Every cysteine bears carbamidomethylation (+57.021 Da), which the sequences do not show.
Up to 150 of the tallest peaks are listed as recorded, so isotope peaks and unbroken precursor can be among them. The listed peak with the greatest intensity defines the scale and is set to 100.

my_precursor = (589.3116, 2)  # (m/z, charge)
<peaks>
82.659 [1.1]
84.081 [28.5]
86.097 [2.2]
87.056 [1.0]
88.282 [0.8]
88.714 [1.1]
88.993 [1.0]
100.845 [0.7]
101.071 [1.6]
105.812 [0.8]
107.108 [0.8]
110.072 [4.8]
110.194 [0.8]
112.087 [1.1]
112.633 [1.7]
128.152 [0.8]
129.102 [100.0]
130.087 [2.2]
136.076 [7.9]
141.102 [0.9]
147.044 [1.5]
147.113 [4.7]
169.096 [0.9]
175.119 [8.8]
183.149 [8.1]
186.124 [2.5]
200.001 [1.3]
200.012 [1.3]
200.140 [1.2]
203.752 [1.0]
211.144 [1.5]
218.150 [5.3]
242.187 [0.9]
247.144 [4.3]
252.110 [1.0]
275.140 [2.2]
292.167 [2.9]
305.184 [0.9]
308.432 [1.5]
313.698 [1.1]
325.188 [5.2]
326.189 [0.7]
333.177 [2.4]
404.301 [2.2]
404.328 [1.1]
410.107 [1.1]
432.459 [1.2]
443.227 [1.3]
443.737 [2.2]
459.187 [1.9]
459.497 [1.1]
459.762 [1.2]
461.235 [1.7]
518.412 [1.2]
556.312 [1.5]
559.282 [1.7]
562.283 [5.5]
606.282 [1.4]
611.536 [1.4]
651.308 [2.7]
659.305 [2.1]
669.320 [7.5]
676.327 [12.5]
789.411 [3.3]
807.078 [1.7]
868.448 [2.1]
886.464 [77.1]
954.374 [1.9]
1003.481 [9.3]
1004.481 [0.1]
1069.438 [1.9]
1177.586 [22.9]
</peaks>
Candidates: {"YKPINTQDAK": "90%"}
Elemental formula: C52H84N14O17; Error: -4.4 ppm; Precursor neutral mass: 1176.609 Da; Order not fixed by the main ion series: Y1-K2
Fragment annotation:
* 147.113 = y1+ +K
* 218.150 = y2+ +A
* 333.177 = y3+ +D
* 461.235 = y4+ +Q
* 562.283 = y5+ +T
* 676.327 = y6+ +N
* 789.411 = y7+ +I
* 886.464 = y8+ +P
* 443.737 = y8++
* 292.167 = b2+ +YK
* 129.102 = y1-H2O+
* 130.087 = y1-NH3+
* 200.140 = y2-H2O+
* 443.227 = y4-H2O+
* 659.305 = y6-NH3+
* 868.448 = y8-H2O+
* 275.140 = b2-NH3+
* 325.188 = internal PIN
* 459.187 = internal NTQD
* 669.320 = internal PINTQD
* 84.081 = imm K-NH3
* 86.097 = imm L/I
* 87.056 = imm N
* 101.071 = imm Q
* 136.076 = imm Y
* 326.189 = internal PIN isotope

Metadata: Sample species: Schistosoma mansoni. Recorded for this sample: material: esophageal fragment; time: adult, 45 days after mouse infection. The digesting enzyme was trypsin.